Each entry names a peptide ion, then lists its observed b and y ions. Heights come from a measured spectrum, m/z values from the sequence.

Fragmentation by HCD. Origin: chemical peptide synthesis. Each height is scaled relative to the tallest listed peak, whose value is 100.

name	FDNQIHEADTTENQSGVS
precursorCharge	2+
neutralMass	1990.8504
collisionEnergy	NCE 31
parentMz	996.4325
m/e	Rel. Int.	Ion
205.118	17	y2
263.103	18	b2
349.172	13	y4
377.146	25	b3
477.230	13	y5
505.204	65	b4
591.273	20	y6
618.288	35	b5
701.299	25	b12^2
755.347	43	b6
758.321	44	b13^2
808.363	15	y15^2
822.350	73	b14^2
865.866	21	b15^2
884.390	88	b7
955.427	97	b8
1070.454	100	b9
1171.501	60	b10
1272.549	50	b11
1374.577	16	y13
1401.592	90	b12
1515.635	37	b13
1643.693	21	b14

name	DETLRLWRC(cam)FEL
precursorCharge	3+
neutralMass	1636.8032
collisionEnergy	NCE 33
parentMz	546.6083
m/e	Rel. Int.	Ion
132.102	31	y1
245.077	21	b2
346.124	2	b3
535.791	3	b8^2
590.308	6	y8^2
615.310	2	b5
615.806	4	b9^2
646.850	16	y9^2
689.340	9	b10^2
697.374	100	y10^2
724.345	3	y5
753.862	38	b11^2
761.895	5	y11^2
910.424	2	y6
1023.508	1	y7

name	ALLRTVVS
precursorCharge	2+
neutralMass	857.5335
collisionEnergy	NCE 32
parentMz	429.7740
m/e	Rel. Int.	Ion
106.050	30	y1
185.128	13	b2
205.118	14	y2
454.314	10	b4
555.361	29	b5
561.336	8	y5
654.430	100	b6
674.420	53	y6
753.498	27	b7
787.504	5	y7

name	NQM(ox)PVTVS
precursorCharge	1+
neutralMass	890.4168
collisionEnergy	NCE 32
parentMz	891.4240
m/e	Rel. Int.	Ion
243.109	98	b2
306.166	10	y3
390.144	100	b3
502.287	58	y5
586.265	18	b5
649.323	11	y6
687.313	7	b6
786.381	12	b7